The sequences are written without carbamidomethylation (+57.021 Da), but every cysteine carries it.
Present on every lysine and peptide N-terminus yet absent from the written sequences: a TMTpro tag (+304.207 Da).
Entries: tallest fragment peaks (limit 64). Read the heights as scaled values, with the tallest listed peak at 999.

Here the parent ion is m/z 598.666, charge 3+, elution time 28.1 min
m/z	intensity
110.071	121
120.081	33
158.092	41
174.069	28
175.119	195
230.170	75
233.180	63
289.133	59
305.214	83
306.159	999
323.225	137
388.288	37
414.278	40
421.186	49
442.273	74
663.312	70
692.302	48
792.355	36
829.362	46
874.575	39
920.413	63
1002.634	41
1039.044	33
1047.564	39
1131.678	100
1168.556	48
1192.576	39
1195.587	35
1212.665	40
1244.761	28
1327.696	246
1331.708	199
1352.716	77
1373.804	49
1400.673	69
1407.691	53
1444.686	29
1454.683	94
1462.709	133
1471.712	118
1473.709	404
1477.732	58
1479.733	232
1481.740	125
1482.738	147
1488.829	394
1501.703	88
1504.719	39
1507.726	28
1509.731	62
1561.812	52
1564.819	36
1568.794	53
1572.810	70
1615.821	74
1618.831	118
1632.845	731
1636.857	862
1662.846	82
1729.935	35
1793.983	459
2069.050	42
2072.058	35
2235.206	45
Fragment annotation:
175.119,y1 +R
306.159,y2 +M
421.186,y3 +D
663.312,y5 +LE
792.355,y6 +E
920.413,y7 +Q
1352.716,y8 +K
442.273,b1 +H
874.575,b2 +K
1002.634,b3 +Q
1131.678,b4 +E
1244.761,b5 +L
1373.804,b6 +E
1488.829,b7 +D
158.092,y1-NH3
289.133,y2-NH3
414.278,a1
1793.983,prec
110.071,Imm-H
305.214,tag ion
Likeliest peptide: HKQELEDMR
ID confidence: very high
Alternatives: none
Molecular formula: C64[13C]14H130N18[15N]4O23S
Order not fixed by the main ion series: none

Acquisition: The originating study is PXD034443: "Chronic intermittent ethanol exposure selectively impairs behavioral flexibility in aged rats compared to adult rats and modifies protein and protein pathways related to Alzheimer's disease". Sample source (organism): Rattus norvegicus. The proteins were cleaved with trypsin. Instrument used: Q Exactive HF.